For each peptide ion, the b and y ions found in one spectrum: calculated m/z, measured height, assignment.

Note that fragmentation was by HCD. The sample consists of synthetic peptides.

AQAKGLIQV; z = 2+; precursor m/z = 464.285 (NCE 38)
118.086 539 y1
200.103 879 b2
246.145 170 y2
271.140 320 b3
399.235 90 b4
456.257 360 b5
569.341 999 b6
682.425 230 b7
728.466 90 y7

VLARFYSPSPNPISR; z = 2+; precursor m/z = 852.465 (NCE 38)
175.119 788 y1
213.160 634 b2
262.151 269 y2
284.197 154 b3
440.298 403 b4
472.288 384 y4
587.366 58 b5
616.825 38 b11++
665.351 154 b12++
683.383 346 y6
710.870 77 y12++
746.389 173 y13++
750.430 211 b6
770.416 192 y7
837.462 749 b7
867.468 999 y8
954.500 807 y9
1021.547 692 b9
1117.564 615 y10
1232.642 749 b11
1264.632 672 y11

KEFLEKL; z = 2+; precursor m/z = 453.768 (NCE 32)
132.102 521 y1
258.145 478 b2
260.197 999 y2
389.239 348 y3
405.213 261 b3
502.324 261 y4
518.297 434 b4
647.340 695 b5
649.392 695 y5
775.435 261 b6
778.435 478 y6

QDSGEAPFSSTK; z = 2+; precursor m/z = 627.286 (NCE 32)
147.113 120 y1
244.093 180 b2
248.160 110 y2
331.125 50 b3
333.676 80 y6++
335.193 130 y3
388.146 20 b4
422.225 230 y4
517.189 10 b5
569.293 100 y5
666.346 999 y6
737.383 500 y7
866.425 90 y8
923.447 180 y9
1010.479 300 y10
1125.506 90 y11

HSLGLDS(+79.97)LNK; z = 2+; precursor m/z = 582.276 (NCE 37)
147.113 819 y1
225.098 999 b2
261.156 440 y2
338.182 150 b3
374.240 80 y3
395.204 160 b4
508.288 260 b5
623.315 120 b6